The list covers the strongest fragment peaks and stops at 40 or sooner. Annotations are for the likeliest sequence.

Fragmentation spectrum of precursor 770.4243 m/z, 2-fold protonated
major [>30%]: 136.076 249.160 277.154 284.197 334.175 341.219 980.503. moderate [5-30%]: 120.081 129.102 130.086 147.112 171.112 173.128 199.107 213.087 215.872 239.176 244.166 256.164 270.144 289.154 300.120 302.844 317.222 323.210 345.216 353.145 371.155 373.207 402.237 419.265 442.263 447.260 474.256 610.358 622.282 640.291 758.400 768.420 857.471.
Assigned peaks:
147.112 → y1
244.166 → y2
341.219 → y3
442.263 → y4
610.358 → y6
768.420 → y8
980.503 → y10
277.154 → b2
447.260 → b4
129.102 → y1-H2O
130.086 → y1-NH3
323.210 → y3-H2O
249.160 → a2
419.265 → a4
171.112 → int(LG)
199.107 → int(TP)
213.087 → int(PD)
270.144 → int(PAT)
284.197 → int(LGL)
300.120 → int(PDS)
334.175 → int(YLG)
371.155 → int(PDSA)
136.076 → imm. Y
Peptide call: LYLGLPDSAPATPPK - low or LYIGLPDSAPATPPK - low
These differ only by I and L, which have the same mass.

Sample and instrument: Conditions of this sample: material: conidial surface peptides (trypsin shaving); medium: potato dextrose agar. Peptides were generated by digestion with trypsin. For these measurements the instrument was Q Exactive HF.